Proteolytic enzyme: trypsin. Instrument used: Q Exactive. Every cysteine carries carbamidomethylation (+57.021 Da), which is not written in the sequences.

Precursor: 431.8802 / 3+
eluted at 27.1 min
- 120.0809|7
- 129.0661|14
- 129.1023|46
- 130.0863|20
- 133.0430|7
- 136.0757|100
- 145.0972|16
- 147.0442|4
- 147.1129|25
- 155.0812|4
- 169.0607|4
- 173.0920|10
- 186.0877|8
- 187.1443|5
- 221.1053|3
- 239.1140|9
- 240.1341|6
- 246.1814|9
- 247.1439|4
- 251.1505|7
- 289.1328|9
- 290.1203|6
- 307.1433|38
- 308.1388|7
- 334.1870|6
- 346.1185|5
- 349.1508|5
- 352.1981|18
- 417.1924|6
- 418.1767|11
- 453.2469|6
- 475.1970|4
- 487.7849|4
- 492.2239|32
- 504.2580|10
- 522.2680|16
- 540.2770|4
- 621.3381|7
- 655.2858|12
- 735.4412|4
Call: TLHTSVYGQCK, probability 0.99
PTMs: only the fixed ones | Precursor error: +0.3 ppm | Intensity explained: 80% | Bond coverage: 7 of 10 | Neutral mass: 1292.619 Da
Labelled peaks: 129.1023 (y1-H2O) | 130.0863 (y1-NH3) | 133.0430 (imm(C(cam))) | 136.0757 (imm(Y)) | 147.1129 (y1) | 186.0877 (int GQ) | 187.1443 (a2) | 221.1053 (int HT-H2O) | 239.1140 (int HT) | 251.1505 (int LH) | 289.1328 (y2-H2O) | 290.1203 (y2-NH3) | 307.1433 (y2) | 334.1870 (b3-H2O) | 346.1185 (int GQC) | 349.1508 (int YGQ) | 352.1981 (b3) | 417.1924 (y3-H2O) | 418.1767 (y3-NH3) | 453.2469 (b4) | 475.1970 (y4-NH3) | 492.2239 (y4) | 522.2680 (b5-H2O) | 540.2770 (b5) | 621.3381 (b6-H2O) | 655.2858 (y5)